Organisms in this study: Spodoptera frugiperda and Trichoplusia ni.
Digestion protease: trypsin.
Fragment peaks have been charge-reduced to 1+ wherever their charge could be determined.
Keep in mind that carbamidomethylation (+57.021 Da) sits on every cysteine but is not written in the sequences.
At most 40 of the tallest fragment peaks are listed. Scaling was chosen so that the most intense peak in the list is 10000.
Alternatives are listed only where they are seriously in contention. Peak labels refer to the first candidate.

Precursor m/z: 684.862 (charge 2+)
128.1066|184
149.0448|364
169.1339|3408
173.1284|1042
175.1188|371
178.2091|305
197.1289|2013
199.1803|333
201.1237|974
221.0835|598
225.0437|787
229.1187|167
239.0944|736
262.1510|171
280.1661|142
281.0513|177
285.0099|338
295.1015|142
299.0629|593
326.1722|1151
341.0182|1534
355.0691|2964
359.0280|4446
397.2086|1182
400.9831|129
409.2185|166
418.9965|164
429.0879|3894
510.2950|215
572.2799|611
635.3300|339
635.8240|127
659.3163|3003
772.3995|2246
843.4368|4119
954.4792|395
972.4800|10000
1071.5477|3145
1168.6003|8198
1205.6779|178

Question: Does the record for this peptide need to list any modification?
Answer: Negative.

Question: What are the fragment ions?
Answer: {"y1": 175.12, "y2": 262.15, "y3": 409.22, "y4": 572.28, "y5": 659.32, "y6": 772.40, "y7": 843.44, "y8": 972.48, "y9": 1071.55, "y10": 1168.60, "y11 2+": 635.33, "b2": 201.12, "b3-H2O": 280.17, "a2": 173.13, "internal PV-CO": 169.13, "internal PV": 197.13, "internal VE": 229.12, "internal PVE": 326.17, "internal PVEA": 397.21, "internal PVEAL": 510.30}

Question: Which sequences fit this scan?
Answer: VTPVEALSYFSR
Confidence: 0.99

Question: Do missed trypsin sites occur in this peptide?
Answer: Zero.